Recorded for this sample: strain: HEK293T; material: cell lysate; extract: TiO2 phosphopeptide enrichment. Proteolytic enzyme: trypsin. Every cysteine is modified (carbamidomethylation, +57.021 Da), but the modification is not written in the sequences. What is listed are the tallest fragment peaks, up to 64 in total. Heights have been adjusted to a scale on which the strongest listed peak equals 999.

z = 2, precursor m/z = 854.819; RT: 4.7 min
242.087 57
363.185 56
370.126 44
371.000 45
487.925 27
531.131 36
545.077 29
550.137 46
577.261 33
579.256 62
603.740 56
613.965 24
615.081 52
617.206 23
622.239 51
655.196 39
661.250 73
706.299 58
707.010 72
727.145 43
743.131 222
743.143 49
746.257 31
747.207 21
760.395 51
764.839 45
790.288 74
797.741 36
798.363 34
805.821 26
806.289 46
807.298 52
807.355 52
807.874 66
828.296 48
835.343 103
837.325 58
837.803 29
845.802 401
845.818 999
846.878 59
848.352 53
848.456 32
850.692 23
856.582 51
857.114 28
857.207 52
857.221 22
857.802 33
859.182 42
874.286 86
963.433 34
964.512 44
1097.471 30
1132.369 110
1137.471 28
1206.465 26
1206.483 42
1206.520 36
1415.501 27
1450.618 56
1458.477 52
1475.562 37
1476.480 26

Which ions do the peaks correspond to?
845.802 → parent-H2O++
1132.369 → b8+
835.343 → y7+
874.286 → b6+
790.288 → y12++
661.250 → y10++
706.299 → y6+
603.740 → y9++
370.126 → b3-H2O+
963.433 → y8+
577.261 → y5+
805.821 → parent-H3PO4++
1206.465 → y9+

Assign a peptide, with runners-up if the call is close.
EEEDY[Phospho]KEENNDSK [0.99]

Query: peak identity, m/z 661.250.
m/z 661.250 = y10++; the last 10 residues (DYKEENNDSK), charge 2+.

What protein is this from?
Ribosome biogenesis protein BMS1 homolog (BMS1, Q14692), residues 647 to 659.

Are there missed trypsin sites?
Total missed: 1 (after K6).